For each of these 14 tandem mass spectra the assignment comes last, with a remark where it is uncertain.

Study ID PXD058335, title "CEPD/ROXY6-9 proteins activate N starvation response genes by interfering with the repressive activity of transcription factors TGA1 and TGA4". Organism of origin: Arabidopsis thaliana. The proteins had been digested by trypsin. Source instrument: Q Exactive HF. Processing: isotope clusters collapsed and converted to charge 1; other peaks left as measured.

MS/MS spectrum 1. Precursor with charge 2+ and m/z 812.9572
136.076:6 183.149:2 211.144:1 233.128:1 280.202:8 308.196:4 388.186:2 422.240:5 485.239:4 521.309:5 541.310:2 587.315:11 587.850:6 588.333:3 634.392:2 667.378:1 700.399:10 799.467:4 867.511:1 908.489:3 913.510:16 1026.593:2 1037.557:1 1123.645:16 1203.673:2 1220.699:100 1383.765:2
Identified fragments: y5 587.32 | y6 700.40 | y7 799.47 | y8 913.51 | y9 1026.59 | y10 1123.65 | y11 1220.70 | y12 1383.77 | y11-NH3 1203.67 | b3-NH3 388.19 | b4-NH3 485.24 | b8-NH3 908.49 | internal PI-CO 183.15 | internal PI 211.14 | internal PPI 308.20 | internal PPIN 422.24 | internal PPINV 521.31 | internal PPINVL 634.39 | imm(Y) 136.08
Proposed peptides:
- QIYPPINVLPSLS[+27.9949]R (45%)
- QIYPPINVLPS[+27.9949]LSR (45%)
- other (10%)
Positional isomers that this scan does not fully resolve.

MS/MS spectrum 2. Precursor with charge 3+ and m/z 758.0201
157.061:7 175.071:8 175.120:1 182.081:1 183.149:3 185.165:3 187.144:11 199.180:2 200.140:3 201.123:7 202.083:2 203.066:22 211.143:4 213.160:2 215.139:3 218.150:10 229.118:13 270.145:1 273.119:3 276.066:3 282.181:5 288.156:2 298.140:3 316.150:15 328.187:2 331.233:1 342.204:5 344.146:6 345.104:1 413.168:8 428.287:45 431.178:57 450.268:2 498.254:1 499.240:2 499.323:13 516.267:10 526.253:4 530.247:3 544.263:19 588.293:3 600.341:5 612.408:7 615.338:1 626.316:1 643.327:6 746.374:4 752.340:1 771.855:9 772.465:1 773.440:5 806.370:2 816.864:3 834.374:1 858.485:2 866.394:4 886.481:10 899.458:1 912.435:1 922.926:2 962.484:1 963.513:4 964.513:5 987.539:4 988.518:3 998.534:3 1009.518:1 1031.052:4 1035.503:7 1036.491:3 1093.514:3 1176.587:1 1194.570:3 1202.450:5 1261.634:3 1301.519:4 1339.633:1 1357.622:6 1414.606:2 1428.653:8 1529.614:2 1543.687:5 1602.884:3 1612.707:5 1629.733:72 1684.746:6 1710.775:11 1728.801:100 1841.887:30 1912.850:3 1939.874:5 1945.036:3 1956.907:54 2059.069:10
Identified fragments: no ion series assigned
Proposed peptides: unidentified

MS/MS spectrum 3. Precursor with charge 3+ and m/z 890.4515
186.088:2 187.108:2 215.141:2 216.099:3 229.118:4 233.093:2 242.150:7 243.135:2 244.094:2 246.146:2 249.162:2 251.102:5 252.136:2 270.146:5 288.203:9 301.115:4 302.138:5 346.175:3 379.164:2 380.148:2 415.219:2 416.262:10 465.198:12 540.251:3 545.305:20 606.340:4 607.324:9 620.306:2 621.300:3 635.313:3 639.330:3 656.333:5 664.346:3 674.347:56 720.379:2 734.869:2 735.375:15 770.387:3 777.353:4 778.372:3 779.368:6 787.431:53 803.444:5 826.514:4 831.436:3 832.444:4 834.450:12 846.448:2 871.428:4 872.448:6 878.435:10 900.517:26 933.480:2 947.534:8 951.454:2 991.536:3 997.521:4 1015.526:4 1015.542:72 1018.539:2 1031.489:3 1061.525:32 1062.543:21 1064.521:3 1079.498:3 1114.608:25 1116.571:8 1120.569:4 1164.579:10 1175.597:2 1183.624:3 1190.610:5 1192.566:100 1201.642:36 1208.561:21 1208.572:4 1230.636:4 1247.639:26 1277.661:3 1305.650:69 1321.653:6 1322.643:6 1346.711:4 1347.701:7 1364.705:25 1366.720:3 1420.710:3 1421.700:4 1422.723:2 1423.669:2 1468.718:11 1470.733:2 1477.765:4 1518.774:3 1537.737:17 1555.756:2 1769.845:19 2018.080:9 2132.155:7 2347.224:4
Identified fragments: y2 288.20 | y3 416.26 | y4 545.31 | y5 674.35 | y6 787.43 | y7 900.52 | y8 1015.54 | y9 1114.61 | y10 1201.64 | y11 1364.71 | b2 242.15 | b5 607.32 | b7 803.44 | b9 1061.53 | b10 1192.57 | b11 1305.65 | b12 1468.72 | b13 1555.76 | b13++ 778.37 | b15 1769.85 | y5-H2O 656.33 | y10-H2O 1183.62 | b13-H2O 1537.74 | a10 1164.58 | a11 1277.66 | internal SV 187.11 | internal IE-CO 215.14 | internal VE 229.12 | internal YS-H2O 233.09 | internal IE 243.14 | internal YS 251.10 | internal SVDL 415.22 | internal YSVD 465.20
Proposed peptides:
- IQVEHPVT[+27.9949]EMIYSVDLIEEQIR (45%)
- [+27.9949]-IQVEHPVTEMIYSVDLIEEQIR (40%)
- other (15%)
Positional isomers that this scan does not fully resolve.

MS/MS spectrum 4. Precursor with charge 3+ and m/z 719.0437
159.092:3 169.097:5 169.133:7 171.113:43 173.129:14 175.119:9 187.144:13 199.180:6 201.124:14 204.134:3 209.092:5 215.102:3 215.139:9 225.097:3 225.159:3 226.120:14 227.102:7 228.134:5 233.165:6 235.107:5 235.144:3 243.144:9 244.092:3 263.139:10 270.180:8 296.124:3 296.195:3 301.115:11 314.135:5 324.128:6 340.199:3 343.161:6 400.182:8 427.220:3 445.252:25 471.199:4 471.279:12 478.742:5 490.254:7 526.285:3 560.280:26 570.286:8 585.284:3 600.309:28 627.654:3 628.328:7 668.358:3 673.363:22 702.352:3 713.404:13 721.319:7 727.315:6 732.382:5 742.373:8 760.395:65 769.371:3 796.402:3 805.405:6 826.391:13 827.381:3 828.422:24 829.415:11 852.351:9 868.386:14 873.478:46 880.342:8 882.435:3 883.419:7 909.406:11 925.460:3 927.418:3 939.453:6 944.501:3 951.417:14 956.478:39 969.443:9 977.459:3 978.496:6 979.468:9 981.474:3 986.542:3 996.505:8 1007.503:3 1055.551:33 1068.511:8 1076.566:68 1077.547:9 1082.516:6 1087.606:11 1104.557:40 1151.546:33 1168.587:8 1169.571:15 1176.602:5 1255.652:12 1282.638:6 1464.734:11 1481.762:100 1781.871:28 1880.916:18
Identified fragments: y1 175.12 | y5 445.25 | y6 560.28 | y7 673.36 | y8 760.40 | y9 873.48 | y11 1087.61 | b2 243.14 | b3 340.20 | b9 969.44 | b10 1068.51 | b11 1169.57 | b11++ 585.28 | b12 1282.64 | y8-H2O 742.37 | y15-H2O++ 713.40 | b2-NH3 226.12 | b11-H2O 1151.55 | b14-H2O 1464.73 | internal LDGG 343.16
Proposed peptides:
- NKPPS[+27.9949]C[+57.0215]GSLVTILSLDGGGVR (45%)
- NKPPSC[+57.0215]GS[+27.9949]LVTILSLDGGGVR (40%)
- other (15%)
Positional isomers that this scan does not fully resolve.

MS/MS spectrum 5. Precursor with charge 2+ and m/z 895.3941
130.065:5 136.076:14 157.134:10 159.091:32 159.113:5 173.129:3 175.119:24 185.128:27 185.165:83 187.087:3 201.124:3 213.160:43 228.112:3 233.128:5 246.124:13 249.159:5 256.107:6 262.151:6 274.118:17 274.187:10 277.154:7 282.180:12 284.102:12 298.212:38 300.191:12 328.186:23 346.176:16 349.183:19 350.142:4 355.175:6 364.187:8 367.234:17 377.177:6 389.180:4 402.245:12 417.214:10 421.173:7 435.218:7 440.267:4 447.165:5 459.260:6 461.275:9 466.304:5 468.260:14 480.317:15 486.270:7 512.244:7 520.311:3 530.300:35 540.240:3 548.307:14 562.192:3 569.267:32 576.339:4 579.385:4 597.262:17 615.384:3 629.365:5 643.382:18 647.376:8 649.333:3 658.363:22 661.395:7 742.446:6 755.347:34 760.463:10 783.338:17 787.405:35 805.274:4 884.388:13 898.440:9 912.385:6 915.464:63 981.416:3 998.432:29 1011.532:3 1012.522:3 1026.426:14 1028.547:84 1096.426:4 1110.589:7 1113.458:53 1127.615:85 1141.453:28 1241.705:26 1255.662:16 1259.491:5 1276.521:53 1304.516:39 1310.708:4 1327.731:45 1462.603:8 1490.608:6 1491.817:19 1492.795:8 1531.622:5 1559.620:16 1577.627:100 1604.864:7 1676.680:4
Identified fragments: no ion series assigned
Proposed peptides: unassigned

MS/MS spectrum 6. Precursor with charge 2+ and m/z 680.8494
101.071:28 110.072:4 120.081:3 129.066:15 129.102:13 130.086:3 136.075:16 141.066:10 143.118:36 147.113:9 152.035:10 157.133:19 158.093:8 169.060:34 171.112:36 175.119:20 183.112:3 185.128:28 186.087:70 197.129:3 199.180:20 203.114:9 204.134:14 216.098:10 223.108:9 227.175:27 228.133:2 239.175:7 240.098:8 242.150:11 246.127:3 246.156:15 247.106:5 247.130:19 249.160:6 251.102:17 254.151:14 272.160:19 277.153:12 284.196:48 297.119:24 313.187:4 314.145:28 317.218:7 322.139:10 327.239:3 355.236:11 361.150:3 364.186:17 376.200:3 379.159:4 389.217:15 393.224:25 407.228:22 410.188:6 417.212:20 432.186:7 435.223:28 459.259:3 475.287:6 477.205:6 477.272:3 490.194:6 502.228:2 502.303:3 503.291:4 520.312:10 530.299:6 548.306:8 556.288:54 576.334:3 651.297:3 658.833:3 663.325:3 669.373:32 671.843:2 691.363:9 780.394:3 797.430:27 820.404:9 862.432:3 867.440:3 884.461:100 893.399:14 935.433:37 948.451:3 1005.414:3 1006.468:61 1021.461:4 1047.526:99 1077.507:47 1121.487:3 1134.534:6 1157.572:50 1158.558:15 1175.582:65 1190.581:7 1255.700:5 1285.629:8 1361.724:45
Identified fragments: y1 147.11 | y2 204.13 | y3 317.22 | y5 475.29 | y6 576.33 | y7 691.36 | y8 820.40 | y9 935.43 | y10 1006.47 | y11 1077.51 | y12 1190.58 | b2 171.11 | b3 284.20 | b4 355.24 | b12 1157.57 | y1-H2O 129.10 | y1-NH3 130.09 | a2 143.12 | a4 327.24 | parent-H2O++ 671.84 | internal GTI-H2O 254.15 | internal GTI 272.16
Proposed peptides:
- GILAADES[+27.9949]TGTIGK (85%)
- other (15%)
Elemental formula: C57H97N15O23 | Monoisotopic mass: 1359.6882 Da | Matched intensity: 27% | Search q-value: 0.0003 | Order not shown by the fragments: G1-I2, G10-T11

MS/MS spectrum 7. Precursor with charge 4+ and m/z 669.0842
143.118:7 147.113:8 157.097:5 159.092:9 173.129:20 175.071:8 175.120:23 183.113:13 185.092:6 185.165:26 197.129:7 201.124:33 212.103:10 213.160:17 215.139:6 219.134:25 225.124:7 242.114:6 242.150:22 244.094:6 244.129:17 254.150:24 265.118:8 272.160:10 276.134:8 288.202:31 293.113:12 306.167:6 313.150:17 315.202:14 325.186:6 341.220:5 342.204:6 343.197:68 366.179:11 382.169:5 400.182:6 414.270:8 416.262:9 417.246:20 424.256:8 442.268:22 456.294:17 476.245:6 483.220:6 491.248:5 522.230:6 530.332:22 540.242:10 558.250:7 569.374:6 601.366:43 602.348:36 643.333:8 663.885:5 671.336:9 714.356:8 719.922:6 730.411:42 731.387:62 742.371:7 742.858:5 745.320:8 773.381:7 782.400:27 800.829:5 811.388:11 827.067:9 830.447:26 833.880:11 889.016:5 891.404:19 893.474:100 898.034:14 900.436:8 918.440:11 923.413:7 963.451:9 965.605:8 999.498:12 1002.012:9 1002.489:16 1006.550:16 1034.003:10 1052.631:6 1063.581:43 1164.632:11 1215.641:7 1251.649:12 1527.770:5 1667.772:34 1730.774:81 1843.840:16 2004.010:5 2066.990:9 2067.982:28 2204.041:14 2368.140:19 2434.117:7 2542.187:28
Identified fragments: y1 175.12 | y2 288.20 | y3 416.26 | y4 602.35 | y5 731.39 | y6 830.45 | y17 2066.99 | y17++ 1034.00 | y18 2204.04 | y20+++ 811.39 | b2 242.15 | b3 341.22 | b15 1730.77 | b16 1843.84 | y5-NH3 714.36 | y21-H2O 2542.19 | b2-NH3 225.12 | b17-NH3++ 963.45 | b20-H2O 2368.14 | internal LVE 342.20 | internal VEH 366.18 | internal VGQD 400.18 | imm(W) 159.09
Proposed peptides:
- LQVEHPVTEM[+15.9949]IVGQDLVEWQIR with a potassium ion in place of a proton (+37.956 Da) (unlocalised) (85%)
- other (15%)

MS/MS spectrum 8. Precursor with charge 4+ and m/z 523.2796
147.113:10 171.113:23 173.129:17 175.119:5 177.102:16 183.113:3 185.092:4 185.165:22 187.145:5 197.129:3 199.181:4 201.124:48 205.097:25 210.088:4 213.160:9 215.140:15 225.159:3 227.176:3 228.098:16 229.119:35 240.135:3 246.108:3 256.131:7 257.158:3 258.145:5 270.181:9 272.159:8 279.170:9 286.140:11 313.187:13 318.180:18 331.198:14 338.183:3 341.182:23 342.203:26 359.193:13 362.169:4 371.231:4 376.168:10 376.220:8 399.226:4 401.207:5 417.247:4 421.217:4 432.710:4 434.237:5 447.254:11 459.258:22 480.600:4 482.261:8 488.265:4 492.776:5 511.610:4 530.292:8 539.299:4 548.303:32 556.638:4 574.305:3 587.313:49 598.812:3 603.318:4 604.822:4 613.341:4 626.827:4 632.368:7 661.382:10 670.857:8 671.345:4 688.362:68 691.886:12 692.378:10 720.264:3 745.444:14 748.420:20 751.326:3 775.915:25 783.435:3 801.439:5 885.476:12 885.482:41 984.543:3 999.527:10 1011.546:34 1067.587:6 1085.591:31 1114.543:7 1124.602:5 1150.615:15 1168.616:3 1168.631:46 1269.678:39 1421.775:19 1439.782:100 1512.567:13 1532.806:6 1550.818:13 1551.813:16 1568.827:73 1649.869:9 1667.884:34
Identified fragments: no ion series assigned
Proposed peptides: none found

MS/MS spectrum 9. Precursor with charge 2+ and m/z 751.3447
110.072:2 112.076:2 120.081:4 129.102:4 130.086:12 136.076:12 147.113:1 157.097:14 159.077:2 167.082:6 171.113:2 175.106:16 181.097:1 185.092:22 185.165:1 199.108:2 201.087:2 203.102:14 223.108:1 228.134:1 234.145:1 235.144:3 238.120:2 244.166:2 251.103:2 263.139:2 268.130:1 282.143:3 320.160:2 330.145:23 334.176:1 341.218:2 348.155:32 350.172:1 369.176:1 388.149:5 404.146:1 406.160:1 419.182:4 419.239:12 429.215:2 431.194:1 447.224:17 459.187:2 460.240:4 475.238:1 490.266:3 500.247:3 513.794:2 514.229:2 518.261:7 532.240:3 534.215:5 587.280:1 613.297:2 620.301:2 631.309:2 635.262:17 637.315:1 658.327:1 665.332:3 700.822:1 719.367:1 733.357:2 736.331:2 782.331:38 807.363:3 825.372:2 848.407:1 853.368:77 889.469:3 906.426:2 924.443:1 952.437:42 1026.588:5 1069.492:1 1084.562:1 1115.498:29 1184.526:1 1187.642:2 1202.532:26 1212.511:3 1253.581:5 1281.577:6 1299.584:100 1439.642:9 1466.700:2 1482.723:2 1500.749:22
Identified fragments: y4 534.22 | y5 635.26 | y6 782.33 | y7 853.37 | y8 952.44 | y9 1115.50 | y10 1202.53 | y11 1299.58 | y12++ 700.82 | b2 203.10 | y10-H2O 1184.53 | y11-H2O 1281.58 | b2-H2O 185.09 | b3-H2O 282.14 | b4-H2O 369.18 | b5-H2O 532.24 | b6-H2O 631.31 | a2 175.11 | internal VA 171.11 | internal TP-H2O 181.10 | internal TP 199.11 | internal SY-CO 223.11 | internal YV-CO 235.14 | internal SY 251.10 | internal YV 263.14 | internal AFT 320.16 | internal PSY-H2O 330.15 | internal YVA 334.18 | internal PSY 348.16 | internal SYV 350.17 | internal PSYV 447.22 | internal PSYVA 518.26 | internal PSYVAF 665.33 | imm(F) 120.08 | imm(Y) 136.08
Proposed peptides:
- TTPSYVAFTDS[+27.9949]ER (85%)
- other (15%)
Elemental formula: C65H96N16O25 | Monoisotopic mass: 1500.6733 Da | Matched intensity: 75% | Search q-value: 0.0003 | Order not shown by the fragments: D10-R13

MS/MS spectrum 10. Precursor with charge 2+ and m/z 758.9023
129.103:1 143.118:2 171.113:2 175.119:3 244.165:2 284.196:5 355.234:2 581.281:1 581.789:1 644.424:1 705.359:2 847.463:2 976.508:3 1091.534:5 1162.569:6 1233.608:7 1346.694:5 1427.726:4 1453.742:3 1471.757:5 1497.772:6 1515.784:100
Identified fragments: y1 175.12 | y8 847.46 | y9 976.51 | y10 1091.53 | y11 1162.57 | y11++ 581.79 | y12 1233.61 | y13 1346.69 | b2 171.11 | b3 284.20 | b4 355.23 | a2 143.12
Proposed peptides:
- GILAADES[+27.9949]TGTIGKR (40%)
- GILAADESTGT[+27.9949]IGKR (25%)
- GILAADEST[+27.9949]GTIGKR (25%)
- other (10%)
Positional isomers that this scan does not fully resolve.

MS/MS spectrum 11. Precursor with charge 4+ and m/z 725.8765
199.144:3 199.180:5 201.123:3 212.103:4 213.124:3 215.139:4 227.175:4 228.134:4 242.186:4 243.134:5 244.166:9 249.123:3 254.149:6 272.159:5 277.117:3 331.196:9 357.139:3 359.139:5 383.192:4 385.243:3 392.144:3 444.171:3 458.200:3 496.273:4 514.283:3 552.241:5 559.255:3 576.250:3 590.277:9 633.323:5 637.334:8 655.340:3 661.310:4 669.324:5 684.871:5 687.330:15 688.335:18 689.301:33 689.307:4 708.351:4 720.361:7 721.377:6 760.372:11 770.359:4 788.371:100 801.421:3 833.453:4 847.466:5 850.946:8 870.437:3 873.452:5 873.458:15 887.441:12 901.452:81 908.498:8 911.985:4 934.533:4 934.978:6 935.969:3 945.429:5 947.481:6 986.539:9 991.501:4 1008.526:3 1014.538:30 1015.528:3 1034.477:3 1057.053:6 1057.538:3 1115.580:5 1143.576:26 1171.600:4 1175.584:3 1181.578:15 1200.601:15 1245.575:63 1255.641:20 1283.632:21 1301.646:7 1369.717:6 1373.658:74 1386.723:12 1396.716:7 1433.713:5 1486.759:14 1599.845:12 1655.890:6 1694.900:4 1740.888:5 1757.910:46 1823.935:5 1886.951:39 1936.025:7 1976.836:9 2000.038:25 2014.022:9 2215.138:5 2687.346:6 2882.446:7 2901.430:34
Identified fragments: y2 244.17 | y3 331.20 | y6 590.28 | y7 687.33 | y9 887.44 | y10 1034.48 | y12 1245.58 | y13 1373.66 | y14 1486.76 | y15 1599.85 | y16++ 850.95 | y17 1757.91 | y18 1886.95 | y19 2000.04 | b2 213.12 | b5 552.24 | b6 689.30 | b7 788.37 | b8 901.45 | b9 1014.54 | b10 1143.58 | b11 1200.60 | b12 1301.65 | b15 1655.89 | b18 2014.02 | b19++ 1057.05 | y7-H2O 669.32 | y12-CH4SO 1181.58 | y17-NH3 1740.89 | y18-H2O++ 934.98 | y19-CH4SO 1936.03 | b7-H2O 770.36 | b12-H2O 1283.63 | b13-H2O 1396.72 | a3 272.16 | a7 760.37 | a8 873.46 | a9 986.54 | a10 1115.58 | parent-H2O++++ 721.38 | internal LL-CO 199.18 | internal LS 201.12 | internal PN 212.10 | internal TL 215.14 | internal LL 227.18 | internal LK 242.19 | internal LE 243.13 | internal PGSD 357.14 | internal PNM[+15.9949] 359.14 | internal GTLL 385.24 | internal PGSDS 444.17 | internal PNM[+15.9949]VT 559.26
Proposed peptides:
- [+27.9949]-ALSDHHVLLEGTLLKPNM[+15.9949]VTPGSDSPK (50%)
- ALS[+27.9949]DHHVLLEGTLLKPNM[+15.9949]VTPGSDSPK (10%)
- other (40%)
Positional isomers that this scan does not fully resolve.

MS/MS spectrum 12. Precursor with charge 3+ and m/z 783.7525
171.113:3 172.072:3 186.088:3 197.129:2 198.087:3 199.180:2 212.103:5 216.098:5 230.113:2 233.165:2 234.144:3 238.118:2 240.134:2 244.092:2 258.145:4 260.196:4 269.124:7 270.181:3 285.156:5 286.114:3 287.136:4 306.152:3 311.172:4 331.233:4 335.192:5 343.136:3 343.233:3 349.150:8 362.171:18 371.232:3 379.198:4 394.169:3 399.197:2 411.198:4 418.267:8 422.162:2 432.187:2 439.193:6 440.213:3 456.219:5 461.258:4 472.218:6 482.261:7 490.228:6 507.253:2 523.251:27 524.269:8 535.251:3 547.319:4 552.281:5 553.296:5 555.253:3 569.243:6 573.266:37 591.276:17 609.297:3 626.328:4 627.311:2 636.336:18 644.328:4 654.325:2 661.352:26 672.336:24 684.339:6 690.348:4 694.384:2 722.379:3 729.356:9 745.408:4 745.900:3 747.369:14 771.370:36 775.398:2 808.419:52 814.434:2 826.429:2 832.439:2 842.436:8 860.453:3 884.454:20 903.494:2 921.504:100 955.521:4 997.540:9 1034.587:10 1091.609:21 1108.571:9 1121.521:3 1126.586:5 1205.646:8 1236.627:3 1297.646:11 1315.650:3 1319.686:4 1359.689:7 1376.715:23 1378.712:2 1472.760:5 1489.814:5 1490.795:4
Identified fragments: y2 260.20 | y3 331.23 | y4 418.27 | y6 661.35 | y7 808.42 | y8 921.50 | y8++ 461.26 | y9 1034.59 | y10 1091.61 | y11 1205.65 | y12 1319.69 | y13 1376.72 | y14 1489.81 | y14++ 745.41 | b3 362.17 | b4 490.23 | b5 591.28 | b6 690.35 | b7 747.37 | b8 860.45 | b13 1315.65 | y6-NH3 644.33 | y8-H2O 903.49 | y13-NH3 1359.69 | y14-NH3 1472.76 | b2-H2O 287.14 | b4-H2O 472.22 | b5-H2O 573.27 | b6-H2O 672.34 | b7-H2O 729.36 | b8-H2O 842.44 | b9-H2O 955.52 | b11-H2O 1126.59 | b13-H2O 1297.65 | internal GI 171.11 | internal GN 172.07 | internal GQ 186.09 | internal QT-H2O 212.10 | internal NE-CO 216.10 | internal QT 230.11 | internal TVG-H2O 240.13 | internal NE 244.09 | internal TVG 258.15 | internal VGI 270.18 | internal IGN 285.16 | internal GNN 286.11 | internal GNNG 343.14 | internal YGQ 349.15 | internal TVGI 371.23 | internal IGNN 399.20
Proposed peptides:
- [+27.9949]-IYGQTVGIIGNNGILFNESALK (85%)
- other (15%)
Elemental formula: C106H169N27O33 | Monoisotopic mass: 2348.2376 Da | Matched intensity: 66% | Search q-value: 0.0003 | Order not shown by the fragments: I1-G3, N17-E18, L21-K22

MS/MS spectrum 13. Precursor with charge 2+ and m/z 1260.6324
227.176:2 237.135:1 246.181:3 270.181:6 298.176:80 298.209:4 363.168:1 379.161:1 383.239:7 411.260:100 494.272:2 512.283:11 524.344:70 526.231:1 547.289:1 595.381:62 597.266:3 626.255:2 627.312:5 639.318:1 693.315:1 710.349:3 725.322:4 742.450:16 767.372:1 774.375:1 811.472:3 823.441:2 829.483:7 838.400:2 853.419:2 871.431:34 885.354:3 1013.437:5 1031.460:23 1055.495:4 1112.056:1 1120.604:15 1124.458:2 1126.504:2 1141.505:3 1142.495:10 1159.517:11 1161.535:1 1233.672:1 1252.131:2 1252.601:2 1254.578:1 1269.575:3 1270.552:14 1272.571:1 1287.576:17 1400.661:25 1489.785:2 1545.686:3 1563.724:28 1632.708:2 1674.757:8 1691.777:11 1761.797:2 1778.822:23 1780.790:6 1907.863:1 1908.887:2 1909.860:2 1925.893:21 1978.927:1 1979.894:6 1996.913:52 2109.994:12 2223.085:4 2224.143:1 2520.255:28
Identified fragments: y2 246.18 | y3 383.24 | y4 512.28 | y5 627.31 | y6 774.38 | y7 871.43 | y8 1031.46 | y9 1159.52 | y10 1287.58 | y11 1400.66 | y12 1563.72 | y13 1691.78 | y14 1778.82 | y15 1925.89 | y16 1996.91 | y17 2109.99 | y18 2223.09 | y18++ 1112.06 | b3 298.18 | b4 411.26 | b5 524.34 | b6 595.38 | b7 742.45 | b8 829.48 | b10 1120.60 | y4-H2O 494.27 | y7-H2O 853.42 | y9-H2O 1141.51 | y9-NH3 1142.50 | y10-H2O 1269.58 | y10-NH3 1270.55 | y13-NH3 1674.76 | y14-NH3 1761.80 | y15-H2O 1907.86 | y16-NH3 1979.89 | b8-H2O 811.47 | a3 270.18 | parent 2520.26 | internal LI 227.18 | internal HV 237.14 | internal FSQ 363.17 | internal SQY 379.16 | internal FSQY 526.23 | internal PFDEH 626.26 | internal PFDEHV 725.32
Proposed peptides:
- [+27.9949]-GLVLIAFSQYLQQC[+57.0215]PFDEHVK (90%)
Elemental formula: C116H174N28O33S | Monoisotopic mass: 2519.2519 Da | Matched intensity: 93% | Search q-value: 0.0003 | Order not shown by the fragments: G1-V3, V20-K21

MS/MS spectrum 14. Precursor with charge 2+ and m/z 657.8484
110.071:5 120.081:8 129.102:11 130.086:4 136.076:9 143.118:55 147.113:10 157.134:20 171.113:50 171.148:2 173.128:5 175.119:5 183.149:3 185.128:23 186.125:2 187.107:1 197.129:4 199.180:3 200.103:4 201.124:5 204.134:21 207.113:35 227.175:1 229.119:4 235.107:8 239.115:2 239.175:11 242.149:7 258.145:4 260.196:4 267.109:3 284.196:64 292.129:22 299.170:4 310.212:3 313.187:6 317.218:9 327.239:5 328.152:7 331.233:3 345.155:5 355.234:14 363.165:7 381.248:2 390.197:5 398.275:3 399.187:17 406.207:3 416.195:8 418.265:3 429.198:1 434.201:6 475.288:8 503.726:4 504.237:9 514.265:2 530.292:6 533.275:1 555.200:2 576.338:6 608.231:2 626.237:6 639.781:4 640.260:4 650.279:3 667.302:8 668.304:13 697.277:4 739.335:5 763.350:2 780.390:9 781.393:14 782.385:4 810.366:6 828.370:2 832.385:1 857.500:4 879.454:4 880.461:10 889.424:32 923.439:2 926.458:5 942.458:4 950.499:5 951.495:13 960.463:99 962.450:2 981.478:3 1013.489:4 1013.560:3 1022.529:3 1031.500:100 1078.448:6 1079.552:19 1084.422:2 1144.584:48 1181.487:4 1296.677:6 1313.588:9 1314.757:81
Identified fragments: y1 147.11 | y2 204.13 | y3 317.22 | y4 418.27 | y5 475.29 | y6 576.34 | y9 889.42 | y10 960.46 | y11 1031.50 | y12 1144.58 | b2 171.11 | b3 284.20 | b4 355.23 | y1-H2O 129.10 | y1-NH3 130.09 | y2-H2O 186.13 | y2-NH3 187.11 | y10-H2O 942.46 | y11-H2O 1013.49 | a2 143.12 | a4 327.24 | internal LA-CO 157.13 | internal LA 185.13 | internal IL-CO 199.18 | internal IL 227.18
Proposed peptides:
- GILAAD[-18.0106]ESTGTIGK (75%)
- GILAADE[-18.0106]STGTIGK (10%)
- GILAADES[-18.0106]TGTIGK (5%)
Positional isomers that this scan does not fully resolve.